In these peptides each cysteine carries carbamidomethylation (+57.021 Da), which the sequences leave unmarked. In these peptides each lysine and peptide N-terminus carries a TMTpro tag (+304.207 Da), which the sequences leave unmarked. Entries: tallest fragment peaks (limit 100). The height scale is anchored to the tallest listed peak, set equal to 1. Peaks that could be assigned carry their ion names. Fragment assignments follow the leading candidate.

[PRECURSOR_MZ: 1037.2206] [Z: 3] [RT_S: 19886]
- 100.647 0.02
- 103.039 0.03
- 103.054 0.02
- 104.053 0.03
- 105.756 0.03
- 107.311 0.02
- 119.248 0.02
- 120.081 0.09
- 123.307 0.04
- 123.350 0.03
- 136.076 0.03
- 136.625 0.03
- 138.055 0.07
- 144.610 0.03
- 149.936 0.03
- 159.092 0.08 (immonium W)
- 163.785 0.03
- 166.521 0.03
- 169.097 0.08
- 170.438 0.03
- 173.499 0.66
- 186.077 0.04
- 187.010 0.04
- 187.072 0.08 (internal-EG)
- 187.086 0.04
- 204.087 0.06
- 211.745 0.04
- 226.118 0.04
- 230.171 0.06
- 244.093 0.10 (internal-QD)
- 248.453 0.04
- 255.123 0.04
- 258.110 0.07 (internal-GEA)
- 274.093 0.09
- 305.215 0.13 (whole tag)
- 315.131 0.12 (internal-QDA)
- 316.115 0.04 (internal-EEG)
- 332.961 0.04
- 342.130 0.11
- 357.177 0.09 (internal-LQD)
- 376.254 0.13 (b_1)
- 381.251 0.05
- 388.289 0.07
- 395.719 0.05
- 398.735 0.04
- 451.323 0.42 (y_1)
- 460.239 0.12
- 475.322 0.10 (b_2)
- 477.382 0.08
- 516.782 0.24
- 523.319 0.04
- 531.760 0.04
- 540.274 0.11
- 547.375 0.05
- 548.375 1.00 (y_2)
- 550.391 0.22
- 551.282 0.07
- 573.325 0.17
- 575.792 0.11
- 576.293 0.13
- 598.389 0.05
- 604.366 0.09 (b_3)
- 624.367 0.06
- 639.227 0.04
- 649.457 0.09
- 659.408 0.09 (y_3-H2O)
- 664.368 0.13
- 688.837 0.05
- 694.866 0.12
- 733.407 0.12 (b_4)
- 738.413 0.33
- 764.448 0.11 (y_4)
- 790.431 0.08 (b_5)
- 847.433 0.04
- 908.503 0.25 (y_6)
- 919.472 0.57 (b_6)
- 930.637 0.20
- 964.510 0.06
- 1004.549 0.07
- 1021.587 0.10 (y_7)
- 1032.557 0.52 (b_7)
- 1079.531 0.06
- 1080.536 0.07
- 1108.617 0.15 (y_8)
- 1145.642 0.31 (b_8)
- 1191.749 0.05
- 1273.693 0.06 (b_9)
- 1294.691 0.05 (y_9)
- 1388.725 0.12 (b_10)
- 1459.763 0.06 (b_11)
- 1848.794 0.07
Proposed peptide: AVEEGELLQDAVGEAWSLGSSEPK, strong, 90%
Calculated mass: 3108.6112 Da | Matched intensity: 50% | Bond coverage: 18 of 23
Apparently also in the isolation window: AFTNPEDACSFITSANFPALVVK, 3+, precursor 1036.55. Ions: b_2 523.32, y_2 550.39, b_3 624.37, y_3 649.46, b_4 738.41, y_6 930.64, b_6 964.51, b_7 1079.53, y_8 1191.75

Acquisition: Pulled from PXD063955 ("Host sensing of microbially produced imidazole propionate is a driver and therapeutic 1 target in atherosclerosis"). Material from Mus musculus was analysed. The protein sample was treated with trypsin for digestion. Acquisition: HCD on Orbitrap Fusion.